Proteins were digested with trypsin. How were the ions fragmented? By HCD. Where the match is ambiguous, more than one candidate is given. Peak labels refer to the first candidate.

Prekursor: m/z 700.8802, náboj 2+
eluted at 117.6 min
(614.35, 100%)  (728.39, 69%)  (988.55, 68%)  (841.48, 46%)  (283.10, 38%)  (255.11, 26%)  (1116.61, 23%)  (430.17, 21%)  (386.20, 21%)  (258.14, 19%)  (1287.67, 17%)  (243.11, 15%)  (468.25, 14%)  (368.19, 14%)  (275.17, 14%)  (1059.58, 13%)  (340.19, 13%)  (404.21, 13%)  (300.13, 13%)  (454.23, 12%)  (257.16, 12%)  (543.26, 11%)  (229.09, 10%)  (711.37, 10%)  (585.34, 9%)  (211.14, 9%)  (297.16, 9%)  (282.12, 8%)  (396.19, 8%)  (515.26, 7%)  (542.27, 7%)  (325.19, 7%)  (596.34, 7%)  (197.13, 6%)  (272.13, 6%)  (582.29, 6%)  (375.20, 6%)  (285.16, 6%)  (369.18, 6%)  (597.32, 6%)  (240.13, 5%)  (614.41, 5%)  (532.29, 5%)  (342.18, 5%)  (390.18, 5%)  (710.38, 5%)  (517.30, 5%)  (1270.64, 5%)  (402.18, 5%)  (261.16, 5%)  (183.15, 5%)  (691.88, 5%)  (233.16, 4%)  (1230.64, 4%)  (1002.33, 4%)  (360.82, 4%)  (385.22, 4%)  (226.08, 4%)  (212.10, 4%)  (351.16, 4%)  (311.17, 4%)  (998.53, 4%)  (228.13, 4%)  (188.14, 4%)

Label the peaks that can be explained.
275.17 (y2) | 404.21 (y3) | 517.30 (y4) | 614.35 (y5) | 728.39 (y6) | 841.48 (y7) | 988.55 (y8) | 1059.58 (y9) | 1116.61 (y10) | 1230.64 (y11) | 1287.67 (y12) | 285.16 (b3) | 342.18 (b4) | 258.14 (y2-NH3) | 386.20 (y3-H2O) | 596.34 (y5-H2O) | 597.32 (y5-NH3) | 710.38 (y6-H2O) | 711.37 (y6-NH3) | 1270.64 (y12-NH3) | 396.19 (b5-NH3) | 542.27 (b6-H2O) | 543.26 (b6-NH3) | 257.16 (a3) | 691.88 (parent-H2O++) | 183.15 (int(PL-CO)) | 211.14 (int(PL)) | 212.10 (int(NP)) | 228.13 (int(IN)) | 229.09 (int(GNG)) | 233.16 (int(FI-CO)) | 243.11 (int(NGA)) | 261.16 (int(FI)) | 300.13 (int(GNGA)) | 325.19 (int(INP)) | 340.19 (int(PLE)) | 375.20 (int(FIN)) | 390.18 (int(NGAF)) | 454.23 (int(NPLE)) | 468.25 (int(PLEQ))

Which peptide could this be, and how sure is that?
IGNGAFINPLEQK
Assignment confidence: 99%

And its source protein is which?
Hydrolase, haloacid dehalogenase-like family (CT1315, Q8KCU5), residues 339 to 351.